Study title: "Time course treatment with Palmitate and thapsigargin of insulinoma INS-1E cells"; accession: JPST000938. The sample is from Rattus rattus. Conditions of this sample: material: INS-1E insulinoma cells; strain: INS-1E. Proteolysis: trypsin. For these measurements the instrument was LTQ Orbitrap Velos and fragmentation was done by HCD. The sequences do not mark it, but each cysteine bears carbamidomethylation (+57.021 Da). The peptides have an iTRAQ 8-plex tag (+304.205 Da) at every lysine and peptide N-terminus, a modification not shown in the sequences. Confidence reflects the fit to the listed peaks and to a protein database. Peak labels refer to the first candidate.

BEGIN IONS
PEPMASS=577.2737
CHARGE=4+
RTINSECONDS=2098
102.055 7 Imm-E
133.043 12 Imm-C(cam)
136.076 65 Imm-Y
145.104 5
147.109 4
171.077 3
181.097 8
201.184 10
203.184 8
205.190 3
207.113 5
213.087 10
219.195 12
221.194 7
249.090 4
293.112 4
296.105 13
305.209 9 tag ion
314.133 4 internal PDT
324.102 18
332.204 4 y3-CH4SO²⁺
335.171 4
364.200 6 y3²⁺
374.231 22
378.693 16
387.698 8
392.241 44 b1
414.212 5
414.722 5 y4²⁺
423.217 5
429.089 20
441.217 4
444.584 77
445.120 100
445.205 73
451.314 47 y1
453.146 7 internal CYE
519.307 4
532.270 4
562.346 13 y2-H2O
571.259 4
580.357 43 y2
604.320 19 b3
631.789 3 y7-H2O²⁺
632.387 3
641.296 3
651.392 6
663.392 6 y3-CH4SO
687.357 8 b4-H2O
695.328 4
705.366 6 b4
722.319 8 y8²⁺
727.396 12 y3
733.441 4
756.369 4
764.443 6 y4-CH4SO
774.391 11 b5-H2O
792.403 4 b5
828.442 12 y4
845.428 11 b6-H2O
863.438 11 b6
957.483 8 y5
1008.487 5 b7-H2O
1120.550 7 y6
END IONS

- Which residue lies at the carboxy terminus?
  The residue is lysine (K).

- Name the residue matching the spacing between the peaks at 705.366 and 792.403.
  With a residue mass of 87.032, serine (S) matches the gap of 87.037.

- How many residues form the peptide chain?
  It has 14 residues.

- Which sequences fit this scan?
  * SPDTSAYCYETM[Oxidation]EK (almost certain)

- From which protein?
  Microtubule-associated protein 1B (Map1b, P15205, Rattus norvegicus), residues 2027 to 2040.

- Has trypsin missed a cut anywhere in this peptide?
  No.